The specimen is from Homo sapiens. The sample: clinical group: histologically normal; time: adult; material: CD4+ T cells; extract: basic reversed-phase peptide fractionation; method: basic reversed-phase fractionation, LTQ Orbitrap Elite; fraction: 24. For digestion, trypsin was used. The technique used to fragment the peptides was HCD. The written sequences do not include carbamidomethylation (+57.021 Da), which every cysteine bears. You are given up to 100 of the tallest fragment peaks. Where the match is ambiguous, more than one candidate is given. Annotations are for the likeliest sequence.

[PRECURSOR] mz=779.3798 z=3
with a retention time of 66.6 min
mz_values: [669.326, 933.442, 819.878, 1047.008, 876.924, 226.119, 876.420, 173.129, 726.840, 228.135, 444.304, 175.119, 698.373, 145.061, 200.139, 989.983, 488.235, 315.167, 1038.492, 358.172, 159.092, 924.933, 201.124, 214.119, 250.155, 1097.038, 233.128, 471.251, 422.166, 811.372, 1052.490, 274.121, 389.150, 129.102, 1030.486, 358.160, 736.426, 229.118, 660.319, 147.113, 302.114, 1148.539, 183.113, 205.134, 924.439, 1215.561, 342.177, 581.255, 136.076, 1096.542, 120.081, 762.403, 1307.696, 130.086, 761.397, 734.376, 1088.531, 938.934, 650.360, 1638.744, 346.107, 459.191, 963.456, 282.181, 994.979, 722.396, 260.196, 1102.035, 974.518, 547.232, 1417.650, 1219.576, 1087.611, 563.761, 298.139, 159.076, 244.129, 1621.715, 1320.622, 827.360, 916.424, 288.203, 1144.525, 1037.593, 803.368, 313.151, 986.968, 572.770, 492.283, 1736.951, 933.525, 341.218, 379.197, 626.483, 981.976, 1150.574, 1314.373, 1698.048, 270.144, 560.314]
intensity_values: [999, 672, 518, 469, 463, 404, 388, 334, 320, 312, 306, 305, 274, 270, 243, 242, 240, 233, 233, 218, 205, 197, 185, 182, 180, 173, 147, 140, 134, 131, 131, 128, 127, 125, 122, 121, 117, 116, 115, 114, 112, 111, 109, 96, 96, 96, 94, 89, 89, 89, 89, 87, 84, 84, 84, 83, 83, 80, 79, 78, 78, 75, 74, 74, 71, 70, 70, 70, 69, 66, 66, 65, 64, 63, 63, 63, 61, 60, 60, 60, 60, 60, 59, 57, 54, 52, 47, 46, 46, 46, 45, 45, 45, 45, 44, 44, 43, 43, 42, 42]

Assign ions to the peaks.
* 175.119 = y1 +R
* 288.203 = y2 +L
* 444.304 = y3 +R
* 722.396 = y5 +YD
* 669.326 = y11 2+
* 726.840 = y12 2+ +D
* 1638.744 = y13 +W
* 819.878 = y13 2+
* 876.420 = y14 2+ +L
* 933.442 = y15 2+ +N
* 989.983 = y16 2+ +L
* 1047.008 = y17 2+ +N
* 1096.542 = y18 2+ +V
* 145.061 = b1 +(+43.01)-T
* 244.129 = b2 +V
* 358.172 = b3 +N
* 471.251 = b4 +L
* 963.456 = y7-NH3
* 1148.539 = y9-NH3
* 1219.576 = y10-NH3
* 1320.622 = y11-NH3
* 660.319 = y11-H2O 2+
* 1621.715 = y13-NH3
* 811.372 = y13-NH3 2+
* 924.439 = y15-H2O 2+
* 924.933 = y15-NH3 2+
* 1038.492 = y17-NH3 2+
* 226.119 = b2-H2O
* 200.139 = int. NL-CO
* 214.119 = int. VN
* 228.135 = int. NL
* 274.121 = int. WD-CO
* 302.114 = int. WD
* 341.218 = int. LNL
* 342.177 = int. NLN
* 136.076 = imm Y
* 159.092 = imm W
* 876.924 = y14 2+ 13C
* 1097.038 = y18 2+ 13C

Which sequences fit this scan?
(+43.01)-TVNLNLWDTAGQEEYDRLR (confidence 99%)

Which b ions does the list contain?
b1, b2, b3 and b4.

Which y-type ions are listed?
y1, y2, y3, y5, y11, y12, y13, y14, y15, y16, y17 and y18.